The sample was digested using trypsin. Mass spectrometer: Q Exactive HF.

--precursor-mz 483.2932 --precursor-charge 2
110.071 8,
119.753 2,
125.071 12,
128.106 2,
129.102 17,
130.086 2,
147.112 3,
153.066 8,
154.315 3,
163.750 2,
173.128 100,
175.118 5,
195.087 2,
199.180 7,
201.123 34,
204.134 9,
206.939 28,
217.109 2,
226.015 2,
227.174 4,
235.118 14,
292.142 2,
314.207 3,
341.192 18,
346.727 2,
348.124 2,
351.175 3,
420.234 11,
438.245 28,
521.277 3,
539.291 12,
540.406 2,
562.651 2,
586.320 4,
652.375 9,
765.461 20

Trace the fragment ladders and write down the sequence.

Precursor m/z 483.2932, charge 2+, neutral mass 964.572 Da.

y ions read from the C-terminal end; the starting point is water plus a proton (19.018):
y1 147.112: +128.094 = K
y2 204.134: +57.022 = G
y3 341.192: +137.058 = H
y4 438.245: +97.053 = P
y5 539.291: +101.046 = T
y6 652.375: +113.084 = L/I
y7 765.461: +113.086 = L/I
Subtracting the last y ion from MH+: 200.12 = maybe L/I + S, or T + V; order not shown

With a proton (1.007) as the starting point, the b ladder from the N-terminus reads:
b2 201.123: +200.116 = maybe L/I + S, or T + V; order not shown
b3 314.207: +113.084 = L/I

These steps get as far as [gap 200.116]LLTPHGK, leaving the gaps open. Leu and Ile weigh the same, so both are written L.

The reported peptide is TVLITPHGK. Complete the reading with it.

200.116 Da is TV, whose residues add up to 200.116.
Calculated mass 964.571 Da; observed 964.572 Da.

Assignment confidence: high
Explained peaks: 110.071 immonium H, 129.102 y1-H2O, 130.086 y1-NH3, 147.112 y1, 173.128 a2, 195.087 int(HG), 199.180 int(LI-CO), 201.123 b2, 204.134 y2, 227.174 int(LI), 235.118 int(PH), 292.142 int(PHG), 314.207 b3, 341.192 y3, 420.234 y4-H2O, 438.245 y4, 521.277 y5-H2O, 539.291 y5, 652.375 y6, 765.461 y7